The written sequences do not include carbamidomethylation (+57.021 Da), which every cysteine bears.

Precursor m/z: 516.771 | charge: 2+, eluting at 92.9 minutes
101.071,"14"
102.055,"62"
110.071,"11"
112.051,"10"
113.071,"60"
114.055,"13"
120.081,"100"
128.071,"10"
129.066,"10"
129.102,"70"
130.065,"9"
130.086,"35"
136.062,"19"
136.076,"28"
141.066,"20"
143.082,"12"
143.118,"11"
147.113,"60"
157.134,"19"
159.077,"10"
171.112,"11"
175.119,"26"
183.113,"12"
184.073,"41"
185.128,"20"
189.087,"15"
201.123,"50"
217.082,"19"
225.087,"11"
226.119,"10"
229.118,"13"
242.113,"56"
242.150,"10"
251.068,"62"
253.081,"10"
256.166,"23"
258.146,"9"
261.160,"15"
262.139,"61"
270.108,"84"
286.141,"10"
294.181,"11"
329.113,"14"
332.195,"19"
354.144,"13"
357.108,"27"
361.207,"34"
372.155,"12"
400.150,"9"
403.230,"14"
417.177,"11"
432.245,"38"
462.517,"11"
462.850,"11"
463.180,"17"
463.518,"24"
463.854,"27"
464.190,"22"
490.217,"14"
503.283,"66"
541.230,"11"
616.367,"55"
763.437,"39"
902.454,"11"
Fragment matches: Imm-E = 102.055; a1 = 113.071; Imm-F = 120.081; y1-H2O = 129.102; y1-NH3 = 130.086; b1 = 141.066; AA internal = 143.082; AV-CO internal = 143.118; y1 = 147.113; LA-CO internal = 157.134; AV internal = 171.112; LA internal = 185.128; a2 = 242.113; AAV internal = 242.150; b2-NH3 = 253.081; LAA internal = 256.166; FL internal = 261.160; y2 = 262.139; b2 = 270.108; AVD internal = 286.141; FLA internal = 332.195; y3 = 361.207; b3-NH3 = 400.150; b3 = 417.177; y4 = 432.245; y5 = 503.283; y6 = 616.367; y7 = 763.437
Top candidate: (+26.02)-NEFLAAVDK 80%
Observed mass: 1031.527 Da

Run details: Sample source (organism): Chlorella vulgaris. Recorded for this sample: material: whole cells; treatment: spark discharge; extract: pellet; time: directly processed. Protease for the digest: trypsin. The spectra come from Q Exactive, and fragmentation was by HCD.